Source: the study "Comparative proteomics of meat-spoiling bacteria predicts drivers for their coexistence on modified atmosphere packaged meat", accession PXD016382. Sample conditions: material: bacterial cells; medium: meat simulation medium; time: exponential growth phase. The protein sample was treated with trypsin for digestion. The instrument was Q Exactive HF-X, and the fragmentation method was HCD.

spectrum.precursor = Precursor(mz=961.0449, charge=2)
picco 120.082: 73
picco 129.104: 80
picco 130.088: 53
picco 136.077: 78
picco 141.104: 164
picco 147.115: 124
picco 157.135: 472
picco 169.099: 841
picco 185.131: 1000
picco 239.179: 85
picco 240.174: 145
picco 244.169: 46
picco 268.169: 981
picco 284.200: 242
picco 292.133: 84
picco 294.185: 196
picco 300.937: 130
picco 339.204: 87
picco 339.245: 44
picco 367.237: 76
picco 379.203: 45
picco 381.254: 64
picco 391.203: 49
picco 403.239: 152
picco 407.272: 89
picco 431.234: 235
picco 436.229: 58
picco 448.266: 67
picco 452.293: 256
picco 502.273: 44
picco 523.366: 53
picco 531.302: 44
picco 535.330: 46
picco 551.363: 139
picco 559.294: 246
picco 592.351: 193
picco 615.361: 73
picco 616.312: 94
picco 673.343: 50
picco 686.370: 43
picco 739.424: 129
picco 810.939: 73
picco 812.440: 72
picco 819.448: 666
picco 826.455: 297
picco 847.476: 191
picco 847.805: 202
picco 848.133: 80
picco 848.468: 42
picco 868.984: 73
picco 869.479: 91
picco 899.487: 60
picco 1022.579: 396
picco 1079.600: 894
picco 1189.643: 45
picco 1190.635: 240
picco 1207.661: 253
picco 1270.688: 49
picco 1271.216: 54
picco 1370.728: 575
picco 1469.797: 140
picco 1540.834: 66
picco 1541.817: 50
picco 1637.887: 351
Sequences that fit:
1. AIVPAVYQGPVSFGQLFK (prob. 99%)
Elemental formula: C93H141N21O23; Mass error: +12.7 ppm; Share of listed intensity explained: 85%; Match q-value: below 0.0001
Ion assignments:
ion	m/z
immonium F	120.082
y1-H2O+	129.104
y1-NH3+	130.088
immonium Y	136.077
int(PA-CO)	141.104
y1+	147.115
a2+	157.135
int(PA)	169.099
b2+	185.131
int(VPA)	268.169
b3+	284.200
int(YQ)	292.133
y2+	294.185
int(VPAV)	367.237
b4+	381.254
int(VYQ)	391.203
y3+	407.272
int(PAVY)	431.234
b5+	452.293
a6+	523.366
y10-H2O++	531.302
y4+	535.330
b6+	551.363
int(PAVYQ)	559.294
y5+	592.351
int(PAVYQG)	616.312
y6+	739.424
y15-NH3++	810.939
y15++	819.448
y7+	826.455
y16++	868.984
y16++ iso1	869.479
y9+	1022.579
y10+	1079.600
y11-H2O+	1189.643
y11-NH3+	1190.635
y11+	1207.661
y12+	1370.728
y13+	1469.797
y14+	1540.834
y15+	1637.887